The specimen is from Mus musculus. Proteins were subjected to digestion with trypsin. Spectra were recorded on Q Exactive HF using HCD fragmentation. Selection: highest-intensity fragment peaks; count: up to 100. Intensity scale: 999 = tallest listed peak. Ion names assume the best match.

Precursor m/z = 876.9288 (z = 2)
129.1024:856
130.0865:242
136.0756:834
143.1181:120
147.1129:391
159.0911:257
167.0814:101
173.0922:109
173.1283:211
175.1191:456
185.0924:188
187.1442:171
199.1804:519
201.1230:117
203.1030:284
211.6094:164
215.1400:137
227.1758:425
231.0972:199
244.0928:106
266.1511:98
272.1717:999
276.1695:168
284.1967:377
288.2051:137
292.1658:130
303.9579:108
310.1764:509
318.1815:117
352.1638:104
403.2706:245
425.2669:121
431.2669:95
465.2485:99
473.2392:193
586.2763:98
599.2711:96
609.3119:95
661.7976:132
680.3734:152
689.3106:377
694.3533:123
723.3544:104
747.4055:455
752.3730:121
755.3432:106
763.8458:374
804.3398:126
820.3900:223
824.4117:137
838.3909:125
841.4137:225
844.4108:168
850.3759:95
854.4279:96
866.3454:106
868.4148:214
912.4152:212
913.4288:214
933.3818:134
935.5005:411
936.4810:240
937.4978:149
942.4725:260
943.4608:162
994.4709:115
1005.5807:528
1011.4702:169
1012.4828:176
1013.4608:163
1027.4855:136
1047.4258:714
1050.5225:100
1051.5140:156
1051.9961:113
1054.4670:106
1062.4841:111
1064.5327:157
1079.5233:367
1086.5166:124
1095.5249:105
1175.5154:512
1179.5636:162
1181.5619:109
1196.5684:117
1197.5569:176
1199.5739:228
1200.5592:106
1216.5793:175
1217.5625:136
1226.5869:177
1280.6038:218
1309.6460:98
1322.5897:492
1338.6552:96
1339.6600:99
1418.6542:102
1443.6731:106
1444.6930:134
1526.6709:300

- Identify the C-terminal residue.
  Lysine (K).

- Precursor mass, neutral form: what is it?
  With 1.00728 as the proton mass, (m/z − 1.00728) × 2 = 1751.843 Da.

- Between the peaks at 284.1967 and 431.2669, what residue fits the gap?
  The gap amounts to 147.0702; the matching residue is phenylalanine (F) at residue mass 147.0684.

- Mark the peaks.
  147.1129: y1 +K
310.1764: y2 +Y
473.2392: y3 +Y
689.3106: y5 +SE
804.3398: y6 +D
933.3818: y7 +E
1047.4258: y8 +N
1175.5154: y9 +K
1322.5897: y10 +F
661.7976: y10 2+
1526.6709: y12 +GF
763.8458: y12 2+
820.3900: y13 2+ +L
227.1758: b2 +LL
284.1967: b3 +G
431.2669: b4 +F
1064.5327: b9
1280.6038: b11 +SE
1443.6731: b12 +Y
129.1024: y1-H2O
130.0865: y1-NH3
292.1658: y2-H2O
199.1804: a2
403.2706: a4
868.4148: p-NH3 2+
318.1815: internal LGF
352.1638: internal GFF
465.2485: internal LGFF
136.0756: immonium Y

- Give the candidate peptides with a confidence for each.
  LLGFFKNEDSEYYK
ID confidence: 0.99